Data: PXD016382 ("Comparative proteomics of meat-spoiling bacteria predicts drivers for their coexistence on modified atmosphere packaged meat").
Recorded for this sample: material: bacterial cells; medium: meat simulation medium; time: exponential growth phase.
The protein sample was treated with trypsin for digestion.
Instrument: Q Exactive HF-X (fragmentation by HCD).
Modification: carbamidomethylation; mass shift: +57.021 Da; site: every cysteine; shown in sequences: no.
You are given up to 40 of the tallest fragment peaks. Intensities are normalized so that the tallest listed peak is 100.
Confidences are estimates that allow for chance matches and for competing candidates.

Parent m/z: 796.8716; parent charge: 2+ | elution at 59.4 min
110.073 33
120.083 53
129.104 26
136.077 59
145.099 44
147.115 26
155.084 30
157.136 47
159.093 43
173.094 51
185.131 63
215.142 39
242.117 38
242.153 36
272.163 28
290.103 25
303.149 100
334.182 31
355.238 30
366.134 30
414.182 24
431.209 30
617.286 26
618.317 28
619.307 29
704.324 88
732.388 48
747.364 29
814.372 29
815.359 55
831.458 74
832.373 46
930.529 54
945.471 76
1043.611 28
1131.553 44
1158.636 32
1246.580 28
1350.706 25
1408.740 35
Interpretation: ATSSDWLQSWQHF
Confidence: high, 99%
Also possible: none found
Calculated mass: 1591.7056 Da | Precursor error: +14.5 ppm | Backbone bonds with an ion: 8 of 12 | Measured neutral mass: 1591.729 Da | Peptide ends: one end was not made by the enzyme | Residues the ladder does not order: A1-T2, L7-Q8, H12-F13
Fragment matches: 303.15 (y2 +HF); 431.21 (y3 +Q); 617.29 (y4 +W); 704.32 (y5 +S); 945.47 (y7 +LQ); 1131.55 (y8 +W); 1246.58 (y9 +D); 173.09 (b2 +AT); 414.18 (y3-NH3); 814.37 (y6-H2O); 815.36 (y6-NH3); 155.08 (b2-H2O); 242.12 (b3-H2O); 145.10 (a2); 242.15 (int. LQ); 290.10 (int. SSD); 110.07 (H immonium); 120.08 (F immonium); 159.09 (W immonium)